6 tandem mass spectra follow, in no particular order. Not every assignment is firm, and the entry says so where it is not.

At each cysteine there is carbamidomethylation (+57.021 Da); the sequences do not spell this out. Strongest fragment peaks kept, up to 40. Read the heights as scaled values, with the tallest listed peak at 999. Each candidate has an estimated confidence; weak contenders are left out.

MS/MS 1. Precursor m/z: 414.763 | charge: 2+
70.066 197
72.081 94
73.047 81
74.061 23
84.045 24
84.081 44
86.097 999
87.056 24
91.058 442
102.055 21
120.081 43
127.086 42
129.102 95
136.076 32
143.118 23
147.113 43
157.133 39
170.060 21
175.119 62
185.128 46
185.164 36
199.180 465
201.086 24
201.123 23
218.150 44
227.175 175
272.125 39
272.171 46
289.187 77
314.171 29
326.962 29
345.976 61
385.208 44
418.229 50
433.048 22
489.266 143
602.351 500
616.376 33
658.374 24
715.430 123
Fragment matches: 147.113 y1 | 218.150 y2 | 289.187 y3 | 418.229 y4 | 489.266 y5 | 602.351 y6 | 715.430 y7 | 227.175 b2 | 129.102 y1-H2O | 201.123 y2-NH3 | 199.180 a2 | 157.133 int LA-CO | 185.128 int LA | 201.086 int AE | 272.125 int AEA | 314.171 int LAE | 385.208 int LAEA | 84.045 Imm-E-H2O | 84.081 Imm-K-NH3 | 86.097 Imm-L/I | 102.055 Imm-E
Matches:
1. LLLAEAAK 99%

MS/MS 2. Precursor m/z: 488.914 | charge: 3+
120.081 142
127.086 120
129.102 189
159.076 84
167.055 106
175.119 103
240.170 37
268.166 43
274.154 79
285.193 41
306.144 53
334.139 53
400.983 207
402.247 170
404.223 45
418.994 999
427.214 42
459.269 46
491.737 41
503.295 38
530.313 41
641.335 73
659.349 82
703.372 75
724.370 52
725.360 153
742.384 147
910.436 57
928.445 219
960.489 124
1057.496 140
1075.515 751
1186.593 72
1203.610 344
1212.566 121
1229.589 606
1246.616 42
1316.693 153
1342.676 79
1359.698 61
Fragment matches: 175.119 y1 | 459.269 y5 | 530.313 y6 | 659.349 y7 | 1246.616 y13 | 306.144 b3 | 641.335 y7-H2O | 1229.589 y13-NH3 | 120.081 Imm-F
Matches:
1. FASLAGCVEAAVGGR 90%

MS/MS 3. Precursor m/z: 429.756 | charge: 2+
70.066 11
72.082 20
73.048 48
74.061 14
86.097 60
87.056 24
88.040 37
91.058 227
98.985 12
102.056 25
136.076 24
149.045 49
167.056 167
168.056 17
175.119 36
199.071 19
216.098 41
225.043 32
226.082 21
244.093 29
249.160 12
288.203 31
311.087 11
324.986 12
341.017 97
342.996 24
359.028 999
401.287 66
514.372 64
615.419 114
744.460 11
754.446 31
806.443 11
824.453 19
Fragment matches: 175.119 y1 | 288.203 y2 | 401.287 y3 | 514.372 y4 | 615.419 y5 | 744.460 y6 | 244.093 b2 | 226.082 b2-H2O | 87.056 a1 | 216.098 a2 | 74.061 Imm-T | 86.097 Imm-L/I | 102.056 Imm-E
Matches:
1. NETIILR 95%

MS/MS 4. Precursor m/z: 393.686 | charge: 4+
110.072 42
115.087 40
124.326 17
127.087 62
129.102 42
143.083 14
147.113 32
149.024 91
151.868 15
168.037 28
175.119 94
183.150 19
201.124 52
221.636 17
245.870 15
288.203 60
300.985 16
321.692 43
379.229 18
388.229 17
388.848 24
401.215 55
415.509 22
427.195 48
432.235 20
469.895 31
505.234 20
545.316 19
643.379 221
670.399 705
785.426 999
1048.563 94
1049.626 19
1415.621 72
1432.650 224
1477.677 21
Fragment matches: none made
Matches: not identified

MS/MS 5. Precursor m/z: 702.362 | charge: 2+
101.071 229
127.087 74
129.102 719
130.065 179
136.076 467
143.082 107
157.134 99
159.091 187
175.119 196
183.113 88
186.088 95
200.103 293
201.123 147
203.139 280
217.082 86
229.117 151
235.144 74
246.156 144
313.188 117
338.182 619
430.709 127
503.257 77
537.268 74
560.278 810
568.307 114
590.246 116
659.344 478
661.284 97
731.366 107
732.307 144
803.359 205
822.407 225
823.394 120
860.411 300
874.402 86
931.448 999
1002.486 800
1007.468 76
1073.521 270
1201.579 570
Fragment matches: 203.139 y2 | 143.082 b2 | 568.307 b6 | 731.366 b7 | 860.411 b8 | 430.709 b8^2+ | 931.448 b9 | 1002.486 b10 | 1073.521 b11 | 537.268 b11^2+ | 1201.579 b12 | 313.188 y3-H2O | 200.103 int AQ | 590.246 int PAEYE | 661.284 int PAEYEA | 101.071 Imm-Q | 136.076 Imm-Y
Matches:
1. AAKPAEYEAAAQIA 95%

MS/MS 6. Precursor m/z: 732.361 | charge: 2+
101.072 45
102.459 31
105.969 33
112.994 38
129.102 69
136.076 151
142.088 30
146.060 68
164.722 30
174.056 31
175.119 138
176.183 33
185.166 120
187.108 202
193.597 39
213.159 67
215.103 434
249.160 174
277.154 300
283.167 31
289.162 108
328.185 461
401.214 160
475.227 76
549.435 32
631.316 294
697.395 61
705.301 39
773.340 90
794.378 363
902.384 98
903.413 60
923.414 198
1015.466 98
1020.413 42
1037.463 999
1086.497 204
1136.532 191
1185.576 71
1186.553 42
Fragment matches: none made
Matches: unknown

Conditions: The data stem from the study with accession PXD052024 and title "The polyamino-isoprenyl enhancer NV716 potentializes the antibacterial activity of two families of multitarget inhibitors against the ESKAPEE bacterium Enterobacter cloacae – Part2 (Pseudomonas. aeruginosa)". This one is from Pseudomonas aeruginosa BWHPSA046. Target proteins of the cyclophostin/cyclipostin analog inhibitor probe CyC32yne were captured from a total lysate of Pseudomonas aeruginosa PAO1 by click-chemistry activity-based protein profiling. Probe-treated lysate was compared with a DMSO control lysate by label-free proteomics. The digestion used trypsin. The instrument was Q Exactive Plus. Fragment m/z values are singly charged equivalents where a charge could be assigned, and as recorded otherwise.